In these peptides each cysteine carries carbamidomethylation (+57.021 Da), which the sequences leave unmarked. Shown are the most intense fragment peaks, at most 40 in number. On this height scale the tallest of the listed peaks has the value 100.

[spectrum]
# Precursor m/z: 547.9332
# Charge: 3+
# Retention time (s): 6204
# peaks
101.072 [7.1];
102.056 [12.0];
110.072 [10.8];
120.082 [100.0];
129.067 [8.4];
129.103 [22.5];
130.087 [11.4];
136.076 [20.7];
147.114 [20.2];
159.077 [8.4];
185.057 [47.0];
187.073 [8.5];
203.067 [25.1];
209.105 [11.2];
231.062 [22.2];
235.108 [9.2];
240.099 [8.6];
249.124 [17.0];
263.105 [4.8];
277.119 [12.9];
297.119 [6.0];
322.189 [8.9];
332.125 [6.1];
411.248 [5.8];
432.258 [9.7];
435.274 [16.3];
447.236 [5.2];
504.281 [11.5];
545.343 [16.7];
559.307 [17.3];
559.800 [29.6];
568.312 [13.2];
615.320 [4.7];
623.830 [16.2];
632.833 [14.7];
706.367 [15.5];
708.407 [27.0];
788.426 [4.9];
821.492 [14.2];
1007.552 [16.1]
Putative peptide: N[+0.9840]DFEQGELYLREK
Probability correct: 99%
Mods: deamidation on N1; Formula: C72H108N18O26; Precursor error: +5.8 ppm; Share of listed intensity explained: 79%; Cleavages seen: 9 of 12; From protein: Serine beta-lactamase-like protein LACTB, mitochondrial (LACTB, P83111); Measured neutral mass: 1640.778 Da; Order taken from the database: N1-D2, G6-E7, R11-E12
Assigned peaks:
101.072: imm Q
102.056: imm E
120.082: imm F
129.103: y1-H2O
130.087: y1-NH3
136.076: imm Y
147.114: y1
159.077: int. GE-CO
187.073: int. GE
203.067: a2
231.062: b2
235.108: int. DF-CO
249.124: int. FE-CO
263.105: int. DF
277.119: int. FE
411.248: y6++
432.258: y3
504.281: y8++
545.343: y4
559.307: y9-H2O++
559.800: y9-NH3++
568.312: y9++
623.830: y10-H2O++
632.833: y10++
706.367: y11++
708.407: y5
821.492: y6
1007.552: y8

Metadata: Organism(s): Homo sapiens. Sample details: method: Q Exactive, LC-MS/MS. enzyme=trypsin. The technique used to fragment the peptides was HCD.